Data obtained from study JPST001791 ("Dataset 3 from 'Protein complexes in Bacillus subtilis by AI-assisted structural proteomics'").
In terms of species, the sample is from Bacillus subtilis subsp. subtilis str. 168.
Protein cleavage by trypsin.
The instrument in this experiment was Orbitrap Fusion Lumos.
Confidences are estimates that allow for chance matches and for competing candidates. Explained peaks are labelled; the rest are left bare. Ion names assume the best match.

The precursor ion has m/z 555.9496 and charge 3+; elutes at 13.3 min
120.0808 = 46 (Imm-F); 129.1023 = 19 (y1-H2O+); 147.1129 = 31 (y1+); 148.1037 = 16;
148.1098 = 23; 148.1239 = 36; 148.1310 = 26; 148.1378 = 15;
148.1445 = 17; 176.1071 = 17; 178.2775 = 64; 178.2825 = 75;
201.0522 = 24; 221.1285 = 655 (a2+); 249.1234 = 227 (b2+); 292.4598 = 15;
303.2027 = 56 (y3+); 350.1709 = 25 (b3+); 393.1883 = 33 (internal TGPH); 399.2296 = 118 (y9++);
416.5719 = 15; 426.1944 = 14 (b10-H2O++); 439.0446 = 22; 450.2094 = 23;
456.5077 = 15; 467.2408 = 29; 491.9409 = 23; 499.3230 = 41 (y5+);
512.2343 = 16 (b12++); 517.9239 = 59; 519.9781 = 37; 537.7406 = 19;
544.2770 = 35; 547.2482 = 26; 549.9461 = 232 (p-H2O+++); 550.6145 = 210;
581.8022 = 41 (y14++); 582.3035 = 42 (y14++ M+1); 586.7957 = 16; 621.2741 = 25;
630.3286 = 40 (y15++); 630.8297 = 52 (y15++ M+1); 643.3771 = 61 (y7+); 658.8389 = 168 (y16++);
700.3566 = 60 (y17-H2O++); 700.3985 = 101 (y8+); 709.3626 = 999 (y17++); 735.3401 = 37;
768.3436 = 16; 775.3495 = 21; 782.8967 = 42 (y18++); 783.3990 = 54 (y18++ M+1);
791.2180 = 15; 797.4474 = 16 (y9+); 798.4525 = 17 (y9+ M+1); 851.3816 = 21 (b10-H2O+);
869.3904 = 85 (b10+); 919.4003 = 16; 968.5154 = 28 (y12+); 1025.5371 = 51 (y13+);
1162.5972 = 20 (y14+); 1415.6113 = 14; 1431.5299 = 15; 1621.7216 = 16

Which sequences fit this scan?
- TFTGPHGGGGPGSGPVGVK - 99%

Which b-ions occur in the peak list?
b2, b3, b10 and b12.